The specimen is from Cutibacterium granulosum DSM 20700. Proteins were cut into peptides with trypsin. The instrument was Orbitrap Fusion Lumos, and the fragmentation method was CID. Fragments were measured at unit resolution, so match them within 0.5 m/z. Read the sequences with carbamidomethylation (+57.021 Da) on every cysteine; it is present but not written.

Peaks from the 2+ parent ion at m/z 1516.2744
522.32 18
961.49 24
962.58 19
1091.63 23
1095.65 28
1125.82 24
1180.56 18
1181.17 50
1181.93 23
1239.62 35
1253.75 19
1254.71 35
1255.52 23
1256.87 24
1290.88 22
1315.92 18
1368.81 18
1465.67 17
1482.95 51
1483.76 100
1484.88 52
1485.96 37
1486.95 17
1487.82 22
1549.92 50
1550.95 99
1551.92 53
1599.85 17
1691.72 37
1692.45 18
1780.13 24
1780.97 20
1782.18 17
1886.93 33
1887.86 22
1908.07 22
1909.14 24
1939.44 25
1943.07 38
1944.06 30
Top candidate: GHDVIPSASLLYNDPTLLFVNAGM[Oxidation]VPFK
Posterior probability: 0.60
What each peak is:
- 1125.82: y10
- 1549.92: y14
- 1487.82: y27++
- 522.32: b5
- 1253.75: b12
- 1482.95: b14 +ND